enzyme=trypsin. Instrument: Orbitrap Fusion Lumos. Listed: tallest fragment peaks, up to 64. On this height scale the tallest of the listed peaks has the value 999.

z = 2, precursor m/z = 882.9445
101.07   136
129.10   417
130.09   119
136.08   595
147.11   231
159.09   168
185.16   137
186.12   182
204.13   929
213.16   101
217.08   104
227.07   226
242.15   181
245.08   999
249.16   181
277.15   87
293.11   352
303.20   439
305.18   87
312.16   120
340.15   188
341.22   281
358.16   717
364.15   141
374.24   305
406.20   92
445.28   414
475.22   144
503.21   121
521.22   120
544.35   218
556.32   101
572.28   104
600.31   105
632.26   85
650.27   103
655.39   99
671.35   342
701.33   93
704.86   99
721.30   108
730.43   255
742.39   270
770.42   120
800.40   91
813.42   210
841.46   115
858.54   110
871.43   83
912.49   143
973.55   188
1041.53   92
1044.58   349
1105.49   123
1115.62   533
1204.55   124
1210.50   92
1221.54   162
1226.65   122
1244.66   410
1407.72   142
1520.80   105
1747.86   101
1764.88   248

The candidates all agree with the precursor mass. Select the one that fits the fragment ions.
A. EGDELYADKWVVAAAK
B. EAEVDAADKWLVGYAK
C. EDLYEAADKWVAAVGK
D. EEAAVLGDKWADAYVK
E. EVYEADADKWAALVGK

Choice C, EDLYEAADKWVAAVGK. Matched b and y ion counts: 1 for A, 1 for B, 19 for C, 1 for D and 5 for E.

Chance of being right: 99%
Peak identities: 129.10 -> y1-H2O, 130.09 -> y1-NH3, 136.08 -> imm. Y, 147.11 -> y1, 159.09 -> imm. W, 186.12 -> y2-H2O, 204.13 -> y2, 217.08 -> a2, 227.07 -> b2-H2O, 242.15 -> int VAA, 245.08 -> b2, 249.16 -> int LY-CO, 277.15 -> int LY, 293.11 -> int YE, 303.20 -> y3, 340.15 -> b3-H2O, 341.22 -> int VAAV, 358.16 -> b3, 364.15 -> int YEA, 374.24 -> y4, 406.20 -> int LYE, 445.28 -> y5, 503.21 -> b4-H2O, 521.22 -> b4, 544.35 -> y6, 632.26 -> b5-H2O, 650.27 -> b5, 721.30 -> b6, 730.43 -> y7, 973.55 -> y9, 1044.58 -> y10, 1115.62 -> y11, 1221.54 -> b10, 1226.65 -> y12-H2O, 1244.66 -> y12, 1407.72 -> y13, 1520.80 -> y14, 1764.88 -> precursor